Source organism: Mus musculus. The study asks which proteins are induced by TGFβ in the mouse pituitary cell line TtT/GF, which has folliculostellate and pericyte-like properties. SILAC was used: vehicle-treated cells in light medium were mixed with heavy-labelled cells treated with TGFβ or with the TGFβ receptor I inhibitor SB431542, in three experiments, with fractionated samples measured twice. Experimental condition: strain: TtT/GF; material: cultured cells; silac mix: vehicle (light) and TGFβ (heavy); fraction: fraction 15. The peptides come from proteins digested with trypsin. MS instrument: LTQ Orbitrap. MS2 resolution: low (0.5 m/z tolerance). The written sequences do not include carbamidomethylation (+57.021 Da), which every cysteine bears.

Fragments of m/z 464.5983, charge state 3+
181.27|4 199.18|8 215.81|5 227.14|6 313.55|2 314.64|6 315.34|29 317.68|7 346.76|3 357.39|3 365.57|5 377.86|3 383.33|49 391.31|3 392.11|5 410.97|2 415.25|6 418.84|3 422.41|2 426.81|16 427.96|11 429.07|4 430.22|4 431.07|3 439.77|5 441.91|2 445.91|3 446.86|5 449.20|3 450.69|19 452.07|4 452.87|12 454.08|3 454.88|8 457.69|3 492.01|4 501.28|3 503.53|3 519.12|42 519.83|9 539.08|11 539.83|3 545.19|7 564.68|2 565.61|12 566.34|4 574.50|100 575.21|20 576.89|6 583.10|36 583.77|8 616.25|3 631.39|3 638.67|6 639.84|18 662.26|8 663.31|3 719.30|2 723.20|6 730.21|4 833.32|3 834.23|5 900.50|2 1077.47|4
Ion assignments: 315.34 is y2, 545.19 is y4, 616.25 is y5, 730.21 is y6, 422.41 is y7++, 900.50 is y8, 450.69 is y8++, 519.12 is y9++, 583.10 is y10++, 639.84 is y11++, 426.81 is y11+++, 227.14 is b2, 662.26 is b6, 1077.47 is b10, 539.08 is b10++, 574.50 is y10-H2O++, 383.33 is y10-H2O+++, 199.18 is a2, 663.31 is b6 isotope
ID: LLQHGINADDK[Label:13C(6)]R[Label:13C(6)] [0.99]
Modifications: a heavy SILAC label on K11 and a heavy SILAC label on R12
Elemental formula: C46[13C]12H98N20O19
Calculated mass: 1390.7720 Da
Precursor mass error: +0.8 ppm
Bond coverage: 9 of 11
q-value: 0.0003